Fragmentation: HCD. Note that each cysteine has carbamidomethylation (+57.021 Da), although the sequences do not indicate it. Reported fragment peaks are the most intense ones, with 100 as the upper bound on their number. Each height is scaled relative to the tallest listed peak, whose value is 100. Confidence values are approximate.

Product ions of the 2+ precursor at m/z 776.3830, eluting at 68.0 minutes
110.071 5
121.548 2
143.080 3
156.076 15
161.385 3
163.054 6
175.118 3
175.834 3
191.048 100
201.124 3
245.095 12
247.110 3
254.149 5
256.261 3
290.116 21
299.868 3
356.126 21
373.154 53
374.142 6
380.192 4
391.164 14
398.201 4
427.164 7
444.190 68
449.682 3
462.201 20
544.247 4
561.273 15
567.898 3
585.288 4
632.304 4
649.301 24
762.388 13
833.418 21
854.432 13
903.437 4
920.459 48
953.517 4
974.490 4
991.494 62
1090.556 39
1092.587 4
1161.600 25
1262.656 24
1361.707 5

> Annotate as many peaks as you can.
156.076 [y1 +H], 649.301 [y5], 762.388 [y6 +L], 833.418 [y7 +A], 920.459 [y8 +S], 991.494 [y9 +A], 1090.556 [y10 +V], 1161.600 [y11 +A], 1262.656 [y12 +T], 1361.707 [y13 +V], 191.048 [b1 +(carb)-M(ox)], 290.116 [b2 +V], 391.164 [b3 +T], 462.201 [b4 +A], 561.273 [b5 +V], 632.304 [b6 +A], 903.437 [y8-NH3], 373.154 [b3-H2O], 398.201 [b4-CH4SO], 444.190 [b4-H2O], 163.054 [a1], 201.124 [int VT], 110.071 [immonium H]

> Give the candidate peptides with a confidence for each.
(carb)-M(ox)VTAVASALSSRYH
Reliability: confident

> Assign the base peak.
Peak at m/z 191.048, assigned b1: the first residue (M), charge 1+.